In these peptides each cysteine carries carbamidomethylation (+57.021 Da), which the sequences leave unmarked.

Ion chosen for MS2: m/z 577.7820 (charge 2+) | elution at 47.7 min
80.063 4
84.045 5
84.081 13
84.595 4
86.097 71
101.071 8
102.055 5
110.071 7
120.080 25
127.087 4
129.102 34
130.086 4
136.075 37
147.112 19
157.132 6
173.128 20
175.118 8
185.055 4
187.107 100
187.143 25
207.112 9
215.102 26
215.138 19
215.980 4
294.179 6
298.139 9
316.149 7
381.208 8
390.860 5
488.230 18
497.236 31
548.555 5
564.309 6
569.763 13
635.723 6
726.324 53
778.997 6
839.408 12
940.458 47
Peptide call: DVTLTEDSFK
Confidence: confident
Elemental formula: C50H79N11O20
Calculated monoisotopic mass: 1153.5503 Da
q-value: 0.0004
Stretches of unproven order: D1-V2, T5-D7
Peak annotations: imm. E-H2O at 84.05; imm. K-NH3 at 84.08; imm. L/I at 86.10; imm. E at 102.06; imm. F at 120.08; y1-H2O at 129.10; y1-NH3 at 130.09; y1 at 147.11; a2 at 187.11; internal-TL-CO at 187.14; b2 at 215.10; internal-TL at 215.14; y2 at 294.18; b3-H2O at 298.14; b3 at 316.15; y3 at 381.21; y6 at 726.32; y7 at 839.41; y8 at 940.46

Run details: Organism of origin: Paramecium tetraurelia. Protease for the digest: trypsin. Data were collected on timsTOF Pro 2.